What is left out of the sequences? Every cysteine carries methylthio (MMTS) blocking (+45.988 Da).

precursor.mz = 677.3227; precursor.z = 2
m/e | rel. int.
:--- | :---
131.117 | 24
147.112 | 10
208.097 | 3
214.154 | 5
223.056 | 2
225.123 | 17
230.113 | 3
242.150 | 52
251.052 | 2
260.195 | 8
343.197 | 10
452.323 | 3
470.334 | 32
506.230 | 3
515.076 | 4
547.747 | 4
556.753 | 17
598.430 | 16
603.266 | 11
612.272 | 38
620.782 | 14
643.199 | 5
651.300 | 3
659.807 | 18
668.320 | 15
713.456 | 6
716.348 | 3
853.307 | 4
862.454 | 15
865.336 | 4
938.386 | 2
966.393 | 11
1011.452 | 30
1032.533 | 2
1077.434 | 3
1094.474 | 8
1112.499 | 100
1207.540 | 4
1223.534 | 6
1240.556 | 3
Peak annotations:
ion	m/z
y1	147.112
y2	260.195
y4	470.334
y5	598.430
y6	713.456
y7	862.454
y8	1011.452
y8(2+)	506.230
y9	1112.499
y9(2+)	556.753
y10	1240.556
y10(2+)	620.782
b2	242.150
b3	343.197
b10	1207.540
y4-18	452.323
y9-18(2+)	547.747
y10-17	1223.534
y10-17(2+)	612.272
b2-17	225.123
b9-17	1077.434
a2	214.154
prec-18(2+)	668.320
internal TC-28	223.056
internal QT	230.113
internal TC	251.052
internal TCCD	515.076
Call: LQTCCDKPLLK
Confidence: 99%
Could also be: none found
Modifications: only the fixed ones; Mass error: -1.2 ppm; Matched intensity: 81%; Backbone bonds with an ion: 9 of 10; Stretches of unproven order: P8-L9

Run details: For digestion, trypsin was used. Instrument used: LTQ Orbitrap Elite.